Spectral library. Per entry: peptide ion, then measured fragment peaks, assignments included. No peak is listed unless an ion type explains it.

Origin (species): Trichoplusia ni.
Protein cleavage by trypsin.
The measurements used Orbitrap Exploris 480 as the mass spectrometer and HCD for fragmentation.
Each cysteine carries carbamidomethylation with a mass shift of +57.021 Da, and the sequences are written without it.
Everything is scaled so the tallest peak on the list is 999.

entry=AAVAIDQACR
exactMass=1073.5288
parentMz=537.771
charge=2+
143.083: 214 [b2+]
143.119: 94 [AV-CO internal]
171.114: 105 [AV internal]
175.121: 78 [y1+]
242.151: 441 [b3+]
285.195: 54 [a4+]
313.190: 114 [b4+]
406.189: 80 [y3+]
516.239: 50 [y4-H2O+]
534.248: 340 [y4+]
649.277: 693 [y5+]
762.360: 580 [y6+]
833.398: 999 [y7+]
932.474: 145 [y8+]
Certainty: very strong

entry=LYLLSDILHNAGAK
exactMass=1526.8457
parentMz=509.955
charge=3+
129.103: 44 [y1-H2O+]
130.087: 38 [y1-NH3+]
136.077: 999 [imm. Y]
147.114: 72 [y1+]
199.182: 327 [LL-CO internal]
201.125: 97 [y2-NH3+]
203.068: 26 [SD internal]
218.151: 20 [y2+]
227.177: 129 [LL internal]
249.161: 833 [a2+]
252.111: 28 [HN internal]
275.174: 50 [y3+]
277.156: 338 [b2+]
298.142: 59 [LSD-H2O internal]
299.161: 25 [y6++]
316.153: 164 [LSD internal]
346.211: 67 [y4+]
355.704: 30 [y7++]
390.241: 22 [b3+]
412.247: 33 [y8++]
429.237: 99 [LLSD internal]
460.254: 135 [y5+]
469.759: 63 [y9++]
513.276: 227 [y10++]
569.819: 173 [y11++]
580.291: 24 [y6-NH3+]
597.314: 339 [y6+]
626.358: 81 [y12++]
707.896: 26 [y13++]
710.400: 290 [y7+]
823.486: 95 [y8+]
921.484: 22 [y9-NH3+]
938.513: 103 [y9+]
1008.526: 51 [y10-NH3+]
1025.544: 414 [y10+]
1138.631: 80 [y11+]
Certainty: very strong

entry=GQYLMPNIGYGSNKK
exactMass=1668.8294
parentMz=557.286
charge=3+
129.103: 161 [y1-H2O+]
130.087: 38 [y1-NH3+]
136.077: 657 [imm. Y]
147.114: 125 [y1+]
158.093: 66 [a2+]
169.062: 669 [b2-NH3+]
184.110: 47 [PN-CO internal]
186.089: 999 [b2+]
201.107: 44 [MP-CO internal]
212.104: 445 [PN internal]
229.102: 40 [MP internal]
243.147: 39 [NK internal]
249.161: 589 [YL-CO internal]
275.210: 44 [y2+]
277.156: 624 [YL internal]
325.189: 172 [PNI internal]
332.127: 106 [b3-NH3+]
343.145: 112 [MPN internal]
349.152: 209 [b3+]
377.201: 43 [y7++]
382.211: 41 [PNIG internal]
389.254: 45 [y3+]
456.230: 34 [LMPN internal]
490.765: 59 [y9++]
530.290: 42 [y10-H2O++]
530.779: 108 [y10-NH3++]
533.307: 263 [y5+]
539.291: 765 [y10++]
593.280: 34 [b5+]
596.302: 60 [y11-NH3++]
604.812: 266 [y11++]
696.372: 200 [y6+]
735.386: 37 [y7-H2O+]
736.371: 57 [y7-NH3+]
753.394: 868 [y7+]
866.478: 265 [y8+]
963.497: 65 [y9-NH3+]
980.521: 242 [y9+]
1059.571: 46 [y10-H2O+]
1060.555: 73 [y10-NH3+]
1077.575: 763 [y10+]
1208.616: 109 [y11+]
Certainty: very strong

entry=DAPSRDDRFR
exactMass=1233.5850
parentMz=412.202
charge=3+
159.078: 281 [a2+]
175.120: 68 [y1+]
187.073: 39 [b2+]
231.136: 14 [y3-NH3++]
239.649: 196 [y3++]
272.136: 14 [RD internal]
288.158: 14 [y4-H2O++]
288.650: 41 [y4-NH3++]
297.163: 999 [y4++]
322.190: 56 [y2+]
350.183: 167 [y8+++]
354.676: 20 [y5++]
373.862: 334 [y9+++]
406.201: 18 [parent-H2O+++]
406.531: 32 [parent-NH3+++]
456.223: 44 [PSRD internal]
457.214: 13 [b8++]
467.731: 112 [y7-NH3++]
476.244: 14 [y7++]
478.291: 12 [y3+]
515.766: 54 [y8-H2O++]
516.258: 270 [y8-NH3++]
524.771: 114 [y8++]
527.261: 182 [b5+]
551.776: 20 [y9-NH3++]
571.250: 20 [PSRDD internal]
576.292: 11 [y4-NH3+]
625.262: 17 [b6-NH3+]
642.289: 213 [b6+]
757.316: 19 [b7+]
Certainty: very strong

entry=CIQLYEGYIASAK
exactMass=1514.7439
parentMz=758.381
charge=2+
129.104: 67 [y1-H2O+]
133.044: 117 [a1+]
136.077: 107 [imm. Y]
147.114: 47 [y1+]
214.156: 51 [IQ-CO internal]
218.151: 54 [y2+]
242.152: 94 [IQ internal]
246.129: 999 [a2+]
274.124: 332 [b2+]
293.116: 37 [YE internal]
305.185: 98 [y3+]
334.180: 27 [GYI internal]
350.138: 51 [YEG internal]
376.222: 134 [y4+]
384.173: 33 [b3-H2O+]
385.157: 47 [b3-NH3+]
402.183: 334 [b3+]
405.217: 42 [QLY internal]
435.228: 24 [YIAS internal]
463.225: 30 [LYEG internal]
489.308: 107 [y5+]
515.270: 63 [b4+]
612.819: 50 [y11-H2O++]
709.391: 160 [y7+]
838.437: 161 [y8+]
1001.502: 373 [y9+]
1114.588: 218 [y10+]
1225.617: 116 [y11-NH3+]
1242.647: 140 [y11+]
Certainty: very strong